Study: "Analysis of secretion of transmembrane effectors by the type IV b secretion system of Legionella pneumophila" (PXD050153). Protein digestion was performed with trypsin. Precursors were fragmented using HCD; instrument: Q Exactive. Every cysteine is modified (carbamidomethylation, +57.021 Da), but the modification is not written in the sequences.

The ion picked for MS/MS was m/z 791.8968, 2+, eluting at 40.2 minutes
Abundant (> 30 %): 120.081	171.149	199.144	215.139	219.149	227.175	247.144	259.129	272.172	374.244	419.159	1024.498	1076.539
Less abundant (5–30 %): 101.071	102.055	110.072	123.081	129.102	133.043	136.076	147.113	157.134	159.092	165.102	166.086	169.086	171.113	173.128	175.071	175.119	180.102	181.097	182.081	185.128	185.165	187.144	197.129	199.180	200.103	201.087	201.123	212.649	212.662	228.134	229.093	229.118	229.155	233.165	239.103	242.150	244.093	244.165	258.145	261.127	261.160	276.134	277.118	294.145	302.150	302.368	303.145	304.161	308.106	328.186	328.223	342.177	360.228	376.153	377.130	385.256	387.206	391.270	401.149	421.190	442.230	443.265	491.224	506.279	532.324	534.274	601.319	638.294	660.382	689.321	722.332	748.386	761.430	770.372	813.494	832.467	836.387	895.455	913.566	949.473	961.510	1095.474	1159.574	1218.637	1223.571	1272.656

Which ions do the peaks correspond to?
imm(F)	120.081
b(2)	247.144
y(2)	272.172
a(2)	219.149
y(9)	1076.539
y(7)	832.467
y(10)-CH4SO	1159.574
y(6)	761.430
y(10)	1223.571
y(1)	175.119
y(8)	961.510
imm(Q)	101.071
y(3)	385.256
y(4)	532.324
b(3)	360.228
y(5)	660.382
imm(E)	102.055
b(4)-CH4SO	443.265
y(11)-CH4SO	1272.656
internal IM(+15.99)D	376.153

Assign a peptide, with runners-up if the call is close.
* VFIM(+15.99)DEATQFLPR (90%)

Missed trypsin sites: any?
No missed sites.